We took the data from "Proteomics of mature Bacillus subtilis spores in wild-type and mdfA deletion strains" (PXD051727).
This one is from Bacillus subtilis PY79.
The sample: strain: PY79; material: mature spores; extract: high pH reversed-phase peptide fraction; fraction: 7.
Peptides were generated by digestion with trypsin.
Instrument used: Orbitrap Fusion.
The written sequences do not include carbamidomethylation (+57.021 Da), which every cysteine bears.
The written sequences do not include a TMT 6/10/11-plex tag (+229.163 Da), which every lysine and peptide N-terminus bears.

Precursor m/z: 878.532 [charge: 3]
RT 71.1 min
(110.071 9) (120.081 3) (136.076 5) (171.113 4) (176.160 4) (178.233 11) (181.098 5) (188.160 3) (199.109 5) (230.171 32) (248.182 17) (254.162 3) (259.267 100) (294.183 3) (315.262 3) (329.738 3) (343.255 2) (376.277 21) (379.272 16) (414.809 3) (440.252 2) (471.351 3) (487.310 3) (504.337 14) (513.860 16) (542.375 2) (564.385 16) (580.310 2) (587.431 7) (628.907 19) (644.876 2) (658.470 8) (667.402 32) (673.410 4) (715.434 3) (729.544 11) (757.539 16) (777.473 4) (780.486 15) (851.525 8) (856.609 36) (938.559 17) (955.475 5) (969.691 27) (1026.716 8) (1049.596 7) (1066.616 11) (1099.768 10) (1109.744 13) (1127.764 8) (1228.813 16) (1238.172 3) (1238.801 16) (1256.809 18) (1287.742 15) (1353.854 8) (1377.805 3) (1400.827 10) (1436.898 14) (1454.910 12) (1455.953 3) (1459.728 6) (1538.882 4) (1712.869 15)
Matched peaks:
- y1 +K, 376.277
- y2 +Q, 504.337
- y3 +Y, 667.402
- y4 +I, 780.486
- y5 +A, 851.525
- y6 +S, 938.559
- y7 +Q, 1066.616
- y10 +PTI, 1377.805
- b1 +K, 587.431
- b2 +A, 658.470
- b2²⁺, 329.738
- b3 +V, 757.539
- b3²⁺, 379.272
- b4 +V, 856.609
- b5 +L, 969.691
- b6 +G, 1026.716
- b6²⁺, 513.860
- b7 +T, 1127.764
- b7²⁺, 564.385
- b8 +E, 1256.809
- b8²⁺, 628.907
- b9 +P, 1353.854
- b10 +T, 1454.910
- y2-NH3, 487.310
- y7-NH3, 1049.596
- b7-H2O, 1109.744
- b8-H2O, 1238.801
- b10-H2O, 1436.898
- a3, 729.544
- a7, 1099.768
- a8, 1228.813
- internal AV, 171.113
- internal PT-H2O, 181.098
- internal PT, 199.109
- internal PTIQ, 440.252
- imm. Y, 136.076
- whole tag, 230.171
Best match: KAVVLGTEPTIQSAIYQK (near certain)
Formula: C112[13C]12H208N25[15N]3O33; Calculated mass: 2632.5772 Da; Matched intensity: 67%; Backbone bonds with an ion: 17 of 17; Organism: Bacillus subtilis; Measured neutral mass: 2632.574 Da